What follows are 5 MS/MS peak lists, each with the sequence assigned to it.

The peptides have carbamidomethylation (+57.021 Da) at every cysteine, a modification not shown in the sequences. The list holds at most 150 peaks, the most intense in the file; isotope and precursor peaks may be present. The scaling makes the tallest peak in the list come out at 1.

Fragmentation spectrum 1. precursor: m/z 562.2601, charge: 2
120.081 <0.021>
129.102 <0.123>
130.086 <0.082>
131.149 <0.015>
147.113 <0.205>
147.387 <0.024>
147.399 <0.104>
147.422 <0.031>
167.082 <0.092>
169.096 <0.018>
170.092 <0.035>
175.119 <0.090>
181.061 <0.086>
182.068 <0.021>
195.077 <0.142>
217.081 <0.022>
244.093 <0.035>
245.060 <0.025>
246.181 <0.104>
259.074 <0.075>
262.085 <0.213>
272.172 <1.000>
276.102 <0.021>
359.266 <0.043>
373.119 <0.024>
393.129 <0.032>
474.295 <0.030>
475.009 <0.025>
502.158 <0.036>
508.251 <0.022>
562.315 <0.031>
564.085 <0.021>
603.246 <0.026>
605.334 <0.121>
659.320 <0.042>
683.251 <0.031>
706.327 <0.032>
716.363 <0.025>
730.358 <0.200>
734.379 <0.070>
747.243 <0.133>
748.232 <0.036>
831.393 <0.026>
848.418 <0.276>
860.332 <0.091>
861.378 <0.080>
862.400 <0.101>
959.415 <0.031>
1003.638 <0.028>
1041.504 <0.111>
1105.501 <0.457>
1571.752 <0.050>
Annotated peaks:
| m/z | ion |
|---|---|
| 147.11 | y1 |
| 246.18 | y2 |
| 359.27 | y3 |
| 474.30 | y4 |
| 605.33 | y5 |
| 734.38 | y6 |
| 848.42 | y7 |
| 276.10 | b2 |
| 129.10 | y1-H2O |
| 130.09 | y1-NH3 |
| 716.36 | y6-H2O |
| 831.39 | y7-NH3 |
| 259.07 | b2-NH3 |
| 373.12 | b3-NH3 |
| 502.16 | b4-NH3 |
| 747.24 | b6-H2O |
| 748.23 | b6-NH3 |
| 860.33 | b7-H2O |
Top candidate: QM[Oxidation]NEMDLVK
ID confidence: confident
Chemical formula: C45H78N12O17S2
Precursor error: +0.6 ppm
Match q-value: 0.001

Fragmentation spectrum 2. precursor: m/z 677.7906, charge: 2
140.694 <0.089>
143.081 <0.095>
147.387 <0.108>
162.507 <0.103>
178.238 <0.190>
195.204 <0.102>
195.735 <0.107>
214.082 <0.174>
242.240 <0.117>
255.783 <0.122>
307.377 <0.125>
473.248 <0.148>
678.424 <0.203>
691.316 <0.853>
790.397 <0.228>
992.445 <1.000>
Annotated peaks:
| m/z | ion |
|---|---|
| 473.25 | y5 |
| 691.32 | y7 |
| 790.40 | y8 |
| 992.45 | y10 |
| 214.08 | b3-H2O |
Top candidate: GSSMSDVSMGGSPR
ID confidence: probable
Chemical formula: C51H87N17O22S2
Precursor error: +1.0 ppm
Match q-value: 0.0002

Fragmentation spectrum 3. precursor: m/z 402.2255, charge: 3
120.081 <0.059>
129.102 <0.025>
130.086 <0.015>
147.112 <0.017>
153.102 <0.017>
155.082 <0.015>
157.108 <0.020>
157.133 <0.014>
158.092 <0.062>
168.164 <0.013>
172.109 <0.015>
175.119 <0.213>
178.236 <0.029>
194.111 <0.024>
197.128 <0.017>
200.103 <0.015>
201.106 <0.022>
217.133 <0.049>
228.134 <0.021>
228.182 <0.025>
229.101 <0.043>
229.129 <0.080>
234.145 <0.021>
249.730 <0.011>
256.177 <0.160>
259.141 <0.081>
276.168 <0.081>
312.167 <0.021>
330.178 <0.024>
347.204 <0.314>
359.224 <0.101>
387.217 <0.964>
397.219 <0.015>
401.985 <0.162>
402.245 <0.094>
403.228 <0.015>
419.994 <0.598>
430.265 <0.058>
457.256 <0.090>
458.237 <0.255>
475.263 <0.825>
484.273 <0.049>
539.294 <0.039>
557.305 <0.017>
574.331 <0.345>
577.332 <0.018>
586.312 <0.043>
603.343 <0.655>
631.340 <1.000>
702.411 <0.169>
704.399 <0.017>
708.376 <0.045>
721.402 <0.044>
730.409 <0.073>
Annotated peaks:
| m/z | ion |
|---|---|
| 175.12 | y1 |
| 276.17 | y2 |
| 347.20 | y3 |
| 475.26 | y4 |
| 574.33 | y5 |
| 721.40 | y6 |
| 256.18 | b2 |
| 387.22 | b3 |
| 194.11 | b3++ |
| 484.27 | b4 |
| 631.34 | b5 |
| 730.41 | b6 |
| 157.11 | y1-H2O |
| 158.09 | y1-NH3 |
| 259.14 | y2-NH3 |
| 330.18 | y3-NH3 |
| 457.26 | y4-H2O |
| 458.24 | y4-NH3 |
| 229.13 | y4-H2O++ |
| 557.31 | y5-NH3 |
| 120.08 | b2-NH3++ |
| 228.18 | a2 |
| 359.22 | a3 |
| 603.34 | a5 |
| 702.41 | a6 |
| 172.11 | int(QA-CO) |
| 200.10 | int(QA) |
| 201.11 | int(MP-CO) |
| 228.13 | int(VQ) |
| 229.10 | int(MP) |
Top candidate: RVMPFVQATR
ID confidence: confident
Chemical formula: C53H89N17O13S
Precursor error: +0.0 ppm
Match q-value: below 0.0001

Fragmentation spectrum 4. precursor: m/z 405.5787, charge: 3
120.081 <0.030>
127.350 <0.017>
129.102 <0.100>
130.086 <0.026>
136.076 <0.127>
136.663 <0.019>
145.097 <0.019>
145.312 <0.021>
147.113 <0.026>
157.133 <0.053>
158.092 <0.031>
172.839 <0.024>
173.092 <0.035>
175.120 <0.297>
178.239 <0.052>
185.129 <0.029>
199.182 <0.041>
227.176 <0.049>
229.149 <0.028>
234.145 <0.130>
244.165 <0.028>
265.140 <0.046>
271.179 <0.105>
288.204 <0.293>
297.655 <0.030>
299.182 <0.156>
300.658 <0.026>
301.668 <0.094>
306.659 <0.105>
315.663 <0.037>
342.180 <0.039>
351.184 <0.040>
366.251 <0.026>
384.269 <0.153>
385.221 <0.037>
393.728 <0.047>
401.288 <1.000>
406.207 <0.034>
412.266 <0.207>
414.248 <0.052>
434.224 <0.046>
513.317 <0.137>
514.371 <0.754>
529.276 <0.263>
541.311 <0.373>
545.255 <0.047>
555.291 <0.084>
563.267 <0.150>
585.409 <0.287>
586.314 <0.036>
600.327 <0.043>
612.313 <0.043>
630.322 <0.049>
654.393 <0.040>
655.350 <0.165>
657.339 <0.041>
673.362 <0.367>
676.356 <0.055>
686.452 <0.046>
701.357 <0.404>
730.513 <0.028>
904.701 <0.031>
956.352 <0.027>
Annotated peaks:
| m/z | ion |
|---|---|
| 175.12 | y1 |
| 288.20 | y2 |
| 401.29 | y3 |
| 514.37 | y4 |
| 585.41 | y5 |
| 686.45 | y6 |
| 414.25 | b3 |
| 529.28 | b4 |
| 265.14 | b4++ |
| 630.32 | b5 |
| 315.66 | b5++ |
| 701.36 | b6 |
| 351.18 | b6++ |
| 158.09 | y1-NH3 |
| 271.18 | y2-NH3 |
| 612.31 | b5-H2O |
| 306.66 | b5-H2O++ |
| 342.18 | b6-H2O++ |
| 673.36 | a6 |
| 145.10 | int(TA-CO) |
| 157.13 | int(AI-CO) |
| 173.09 | int(TA) |
| 185.13 | int(AI) |
| 199.18 | int(IL-CO) |
| 227.18 | int(IL) |
Top candidate: RKEDTAILLR
ID confidence: confident
Chemical formula: C52H95N17O16
Precursor error: +0.0 ppm
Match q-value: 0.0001

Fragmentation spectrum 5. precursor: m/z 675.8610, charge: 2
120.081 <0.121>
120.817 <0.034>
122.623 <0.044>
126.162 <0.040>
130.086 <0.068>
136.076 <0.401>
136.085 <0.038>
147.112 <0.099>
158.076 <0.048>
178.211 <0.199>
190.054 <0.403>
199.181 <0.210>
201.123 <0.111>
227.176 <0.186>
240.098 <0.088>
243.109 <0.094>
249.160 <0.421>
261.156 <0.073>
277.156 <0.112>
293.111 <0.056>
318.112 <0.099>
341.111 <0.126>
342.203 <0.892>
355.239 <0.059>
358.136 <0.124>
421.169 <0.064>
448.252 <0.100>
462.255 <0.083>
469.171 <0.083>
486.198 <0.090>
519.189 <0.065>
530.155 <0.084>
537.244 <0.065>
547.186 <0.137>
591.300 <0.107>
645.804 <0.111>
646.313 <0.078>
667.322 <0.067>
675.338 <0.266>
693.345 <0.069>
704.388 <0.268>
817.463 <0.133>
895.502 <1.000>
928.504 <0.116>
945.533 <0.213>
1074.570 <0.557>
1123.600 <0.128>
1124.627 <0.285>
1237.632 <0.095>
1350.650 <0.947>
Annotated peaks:
| m/z | ion |
|---|---|
| 147.11 | y1 |
| 462.26 | y4 |
| 591.30 | y5 |
| 704.39 | y6 |
| 817.46 | y7 |
| 945.53 | y8 |
| 1074.57 | y9 |
| 1237.63 | y10 |
| 277.16 | b2 |
| 130.09 | y1-NH3 |
| 928.50 | y8-NH3 |
| 249.16 | a2 |
| 136.08 | Imm-Y |
Top candidate: IYEQILESLDK
ID confidence: confident
Chemical formula: C61H99N13O21
Precursor error: -0.3 ppm
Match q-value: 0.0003

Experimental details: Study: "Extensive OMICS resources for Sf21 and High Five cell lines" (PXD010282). The study covers Spodoptera frugiperda and Trichoplusia ni. Peptides were generated by digestion with trypsin. Fragment m/z values are singly charged equivalents where a charge could be assigned, and as recorded otherwise.